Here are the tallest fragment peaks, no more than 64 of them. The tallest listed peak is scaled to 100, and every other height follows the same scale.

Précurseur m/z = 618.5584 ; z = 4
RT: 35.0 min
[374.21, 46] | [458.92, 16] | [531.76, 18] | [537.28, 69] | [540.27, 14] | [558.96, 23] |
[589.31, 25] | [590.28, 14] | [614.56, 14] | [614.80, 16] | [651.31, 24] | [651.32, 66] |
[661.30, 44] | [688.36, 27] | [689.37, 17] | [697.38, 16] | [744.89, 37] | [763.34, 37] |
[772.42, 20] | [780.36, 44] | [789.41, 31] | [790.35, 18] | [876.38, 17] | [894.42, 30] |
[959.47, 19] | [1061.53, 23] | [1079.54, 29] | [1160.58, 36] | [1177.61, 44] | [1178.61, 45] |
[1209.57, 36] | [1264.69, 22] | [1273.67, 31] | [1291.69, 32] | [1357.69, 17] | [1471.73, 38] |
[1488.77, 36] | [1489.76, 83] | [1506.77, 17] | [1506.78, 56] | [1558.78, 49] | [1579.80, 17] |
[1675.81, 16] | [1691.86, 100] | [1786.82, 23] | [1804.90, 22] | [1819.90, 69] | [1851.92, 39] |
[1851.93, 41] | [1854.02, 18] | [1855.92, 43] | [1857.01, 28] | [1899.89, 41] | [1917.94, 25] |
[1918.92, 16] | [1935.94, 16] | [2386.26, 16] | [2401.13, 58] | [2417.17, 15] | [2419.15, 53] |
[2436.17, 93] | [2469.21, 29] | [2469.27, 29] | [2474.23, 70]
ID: QGQPIRFDHVITNANENYQAR - 0.90
Mods: none; Chemical formula: C106H163N35O34; Theoretical neutral mass: 2470.2102 Da; Error: -2.3 ppm; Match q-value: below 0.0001; Protein: Complement C1q subcomponent subunit B (C1QB, Q2KIV9); Residues: 130-150; Observed mass: 2470.204 Da; Order taken from the database: Q1-H9, T12-N13, Q19-R21
Explained peaks:
[374.21, 46] "y3" | [458.92, 16] "unknown" | [531.76, 18] "b9-NH3++" | [537.28, 69] "y4" | [540.27, 14] "b9++" | [558.96, 23] "unknown" |
[589.31, 25] "unknown" | [590.28, 14] "unknown" | [614.56, 14] "unknown" | [614.80, 16] "unknown" | [651.31, 24] "unknown" | [651.32, 66] "y5" |
[661.30, 44] "unknown" | [688.36, 27] "b12-NH3++" | [689.37, 17] "unknown" | [697.38, 16] "unknown" | [744.89, 37] "b13-H2O++" | [763.34, 37] "y6-NH3" |
[772.42, 20] "unknown" | [780.36, 44] "y6" | [789.41, 31] "b14++" | [790.35, 18] "unknown" | [876.38, 17] "unknown" | [894.42, 30] "unknown" |
[959.47, 19] "b17-NH3++" | [1061.53, 23] "b9-H2O" | [1079.54, 29] "b9" | [1160.58, 36] "b10-H2O" | [1177.61, 44] "unknown" | [1178.61, 45] "b10" |
[1209.57, 36] "unknown" | [1264.69, 22] "unknown" | [1273.67, 31] "b11-H2O" | [1291.69, 32] "b11" | [1357.69, 17] "unknown" | [1471.73, 38] "unknown" |
[1488.77, 36] "b13-H2O" | [1489.76, 83] "b13-NH3" | [1506.77, 17] "unknown" | [1506.78, 56] "b13" | [1558.78, 49] "unknown" | [1579.80, 17] "unknown" |
[1675.81, 16] "unknown" | [1691.86, 100] "b15" | [1786.82, 23] "unknown" | [1804.90, 22] "unknown" | [1819.90, 69] "unknown" | [1851.92, 39] "unknown" |
[1851.93, 41] "unknown" | [1854.02, 18] "unknown" | [1855.92, 43] "unknown" | [1857.01, 28] "unknown" | [1899.89, 41] "unknown" | [1917.94, 25] "unknown" |
[1918.92, 16] "unknown" | [1935.94, 16] "unknown" | [2386.26, 16] "unknown" | [2401.13, 58] "unknown" | [2417.17, 15] "unknown" | [2419.15, 53] "unknown" |
[2436.17, 93] "unknown" | [2469.21, 29] "unknown" | [2469.27, 29] "unknown" | [2474.23, 70] "unknown"

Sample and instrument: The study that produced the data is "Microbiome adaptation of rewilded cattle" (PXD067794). The sample was sourced from Bos taurus. Microbial cells washed off faeces with tert-butanol/Tween buffer, bead-beaten in SDS lysis buffer, cleaned by SDS-PAGE, in-gel trypsin digestion; nano-LC-MS/MS on a timsTOF Pro. The sample: material: feces; setting: rewilded free-ranging herd, forest and coastal foraging; extract: microbial cell protein, in-gel tryptic digest. For digestion, trypsin was used. Data acquired on timsTOF Pro.